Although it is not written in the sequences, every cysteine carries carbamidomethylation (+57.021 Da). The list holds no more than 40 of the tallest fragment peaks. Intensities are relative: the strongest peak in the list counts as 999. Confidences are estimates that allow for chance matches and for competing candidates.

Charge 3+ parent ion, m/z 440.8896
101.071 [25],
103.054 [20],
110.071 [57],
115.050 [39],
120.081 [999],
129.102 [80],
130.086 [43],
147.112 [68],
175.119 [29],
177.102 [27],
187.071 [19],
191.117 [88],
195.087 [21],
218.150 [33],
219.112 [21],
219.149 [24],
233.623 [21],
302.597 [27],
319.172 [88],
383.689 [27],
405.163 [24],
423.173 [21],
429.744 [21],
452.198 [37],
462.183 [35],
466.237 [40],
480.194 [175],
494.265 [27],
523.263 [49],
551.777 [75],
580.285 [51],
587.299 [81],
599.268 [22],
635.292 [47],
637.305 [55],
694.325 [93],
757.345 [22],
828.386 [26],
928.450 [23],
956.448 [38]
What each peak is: y1 at 147.112, y2 at 218.150, y7++ at 429.744, y8++ at 494.265, y9++ at 551.777, y10++ at 587.299, b2 at 219.112, y1-H2O at 129.102, y1-NH3 at 130.086, a2 at 191.117, int. AD at 187.071, imm Q at 101.071, imm F at 120.081
Proposed peptide: FADEDRIQQAK - high, 99%
Formula: C56H89N17O20; Monoisotopic mass: 1319.6470 Da; Precursor mass error: -0.0 ppm; Matched intensity: 58%; Backbone bonds with an ion: 6 of 10; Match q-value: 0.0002; Protein: Nucleoside phosphorylase domain-containing protein (ASPBRDRAFT_656341, A0A1L9V2I8); Protein's organism: Aspergillus brasiliensis; Order not shown by the fragments: D5-Q9
Likely interfering peptide: HGGGGGGFGGGGFGSR [z=3] - y1 at 175.119, b2 at 195.087, y3 at 319.172, b6 at 423.173, y4 at 466.237, b7 at 480.194, y5 at 523.263, y6 at 580.285, y7 at 637.305, y8 at 694.325

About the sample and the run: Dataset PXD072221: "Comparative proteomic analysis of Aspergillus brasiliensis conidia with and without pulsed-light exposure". Sampled organism(s): Aspergillus brasiliensis CBS 101740. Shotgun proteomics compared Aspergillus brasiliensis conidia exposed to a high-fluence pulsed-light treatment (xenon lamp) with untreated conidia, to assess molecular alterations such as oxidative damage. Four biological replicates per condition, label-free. The sample: strain: CBS 101740; material: conidia; treatment: untreated control; dose: 0 J/cm2. The proteins underwent trypsin digestion. These spectra were measured on Q Exactive HF.